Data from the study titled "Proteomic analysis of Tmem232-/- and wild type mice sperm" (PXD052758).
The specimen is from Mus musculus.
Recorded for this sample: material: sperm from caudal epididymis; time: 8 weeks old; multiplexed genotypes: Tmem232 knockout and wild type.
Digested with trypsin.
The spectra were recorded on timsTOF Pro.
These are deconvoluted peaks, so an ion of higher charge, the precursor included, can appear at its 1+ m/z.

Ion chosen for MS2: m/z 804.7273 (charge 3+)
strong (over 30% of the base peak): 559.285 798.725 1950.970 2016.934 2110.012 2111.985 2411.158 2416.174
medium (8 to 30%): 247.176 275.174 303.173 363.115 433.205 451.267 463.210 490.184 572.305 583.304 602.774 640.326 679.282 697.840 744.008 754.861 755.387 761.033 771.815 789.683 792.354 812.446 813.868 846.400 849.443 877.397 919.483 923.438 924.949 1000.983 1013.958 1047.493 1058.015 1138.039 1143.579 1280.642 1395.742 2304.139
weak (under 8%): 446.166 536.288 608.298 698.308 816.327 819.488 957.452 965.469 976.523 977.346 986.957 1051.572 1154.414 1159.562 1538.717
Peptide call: [Delta:H(2)C(2)]-IYC[Carbamidomethyl]TDLLNNDLKDSIVC[Carbamidomethyl]AMK
ID confidence: 40%
Other contenders: anything else (60%)
Observed mass: 2411.160 Da
Ions assigned:
275.17 a2+
303.17 b2+
463.21 b3+
608.30 y5+
640.33 y11++
679.28 b5+
792.35 b6+
798.73 parent-H2O+++
846.40 b14++
923.44 y8+
924.95 y16++
2110.01 y18+